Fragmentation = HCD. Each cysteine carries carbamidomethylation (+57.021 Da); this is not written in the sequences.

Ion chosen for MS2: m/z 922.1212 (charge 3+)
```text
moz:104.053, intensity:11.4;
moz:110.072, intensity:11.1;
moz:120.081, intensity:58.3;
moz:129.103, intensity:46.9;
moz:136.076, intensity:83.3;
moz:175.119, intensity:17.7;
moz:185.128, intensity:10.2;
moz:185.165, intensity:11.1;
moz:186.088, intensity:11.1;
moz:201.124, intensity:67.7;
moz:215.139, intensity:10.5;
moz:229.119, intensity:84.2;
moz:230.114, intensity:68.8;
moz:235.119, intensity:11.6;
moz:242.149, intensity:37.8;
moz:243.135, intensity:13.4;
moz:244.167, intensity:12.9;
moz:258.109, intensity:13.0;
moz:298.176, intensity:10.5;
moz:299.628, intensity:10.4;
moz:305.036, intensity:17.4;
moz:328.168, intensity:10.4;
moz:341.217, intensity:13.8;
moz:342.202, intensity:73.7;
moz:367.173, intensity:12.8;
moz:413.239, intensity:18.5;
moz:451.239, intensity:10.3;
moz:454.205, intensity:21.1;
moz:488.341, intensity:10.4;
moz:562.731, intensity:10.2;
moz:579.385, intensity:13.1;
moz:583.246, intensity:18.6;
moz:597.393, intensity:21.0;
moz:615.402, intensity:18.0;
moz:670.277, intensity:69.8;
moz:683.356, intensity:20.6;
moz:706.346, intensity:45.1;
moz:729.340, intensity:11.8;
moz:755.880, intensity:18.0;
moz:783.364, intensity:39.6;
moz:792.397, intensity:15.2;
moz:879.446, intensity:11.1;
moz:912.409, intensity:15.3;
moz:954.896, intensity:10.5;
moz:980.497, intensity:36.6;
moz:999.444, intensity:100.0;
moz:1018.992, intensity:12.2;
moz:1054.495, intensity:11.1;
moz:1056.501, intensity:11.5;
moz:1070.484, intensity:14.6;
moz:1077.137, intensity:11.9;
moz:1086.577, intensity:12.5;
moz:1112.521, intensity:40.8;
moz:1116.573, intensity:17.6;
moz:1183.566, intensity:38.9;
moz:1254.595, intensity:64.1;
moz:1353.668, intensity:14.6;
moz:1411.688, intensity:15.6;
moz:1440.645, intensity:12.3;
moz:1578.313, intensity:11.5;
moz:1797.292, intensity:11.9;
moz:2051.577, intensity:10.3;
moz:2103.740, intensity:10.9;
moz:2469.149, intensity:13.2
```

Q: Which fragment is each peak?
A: y(2)+ at 230.114, y(3)+ at 367.173, y(4)+ at 454.205, y(5)+ at 583.246, y(6)+ at 670.277, y(7)+ at 783.364, y(8)+ at 912.409, y(9)+ at 999.444, y(10)+ at 1112.521, y(11)+ at 1183.566, y(12)+ at 1254.595, y(13)+ at 1353.668, b(2)+ at 229.119, b(3)+ at 342.202, b(4)+ at 413.239, b(7)+ at 729.340, b(10)+ at 1056.501, b(14)+ at 1411.688, a(2)+ at 201.124, IA internal at 185.128, AN internal at 186.088, EI-CO internal at 215.139, HP internal at 235.119, AVA internal at 242.149, EI internal at 243.135, PMV internal at 328.168, imm(M) at 104.053, imm(H) at 110.072

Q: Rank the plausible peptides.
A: DLIADSNPMVVANAVAALSEISESHPN
Posterior probability: 0.99
Alternatives: n/a

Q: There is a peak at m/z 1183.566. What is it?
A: m/z 1183.566: y(11)+, the last 11 residues (ALSEISESHPN), charge 1+.

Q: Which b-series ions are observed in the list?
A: b2, b3, b4, b7, b10 and b14.